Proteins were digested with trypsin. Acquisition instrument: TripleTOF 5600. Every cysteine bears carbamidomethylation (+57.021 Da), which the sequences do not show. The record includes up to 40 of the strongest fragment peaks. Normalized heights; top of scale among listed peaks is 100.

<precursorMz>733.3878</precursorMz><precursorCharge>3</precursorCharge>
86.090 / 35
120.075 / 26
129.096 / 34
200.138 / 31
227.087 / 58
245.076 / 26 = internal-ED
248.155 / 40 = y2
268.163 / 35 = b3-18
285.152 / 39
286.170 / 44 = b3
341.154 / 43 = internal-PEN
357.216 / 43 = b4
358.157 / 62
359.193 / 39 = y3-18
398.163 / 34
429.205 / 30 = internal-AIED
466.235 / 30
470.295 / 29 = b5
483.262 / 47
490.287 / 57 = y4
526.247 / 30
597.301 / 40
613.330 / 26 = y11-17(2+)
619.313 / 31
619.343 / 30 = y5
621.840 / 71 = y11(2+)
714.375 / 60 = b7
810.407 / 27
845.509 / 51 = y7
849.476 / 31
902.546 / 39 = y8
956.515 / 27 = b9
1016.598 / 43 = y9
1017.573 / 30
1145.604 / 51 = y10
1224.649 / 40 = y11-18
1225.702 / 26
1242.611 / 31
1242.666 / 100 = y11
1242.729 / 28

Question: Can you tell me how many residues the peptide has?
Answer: 20 amino acid residues.

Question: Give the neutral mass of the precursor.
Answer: Applying (m/z − 1.00728) × 3 yields 2197.142 Da.

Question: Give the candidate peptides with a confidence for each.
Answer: {"VSVAIEDLEPENGILELETK": "99%"}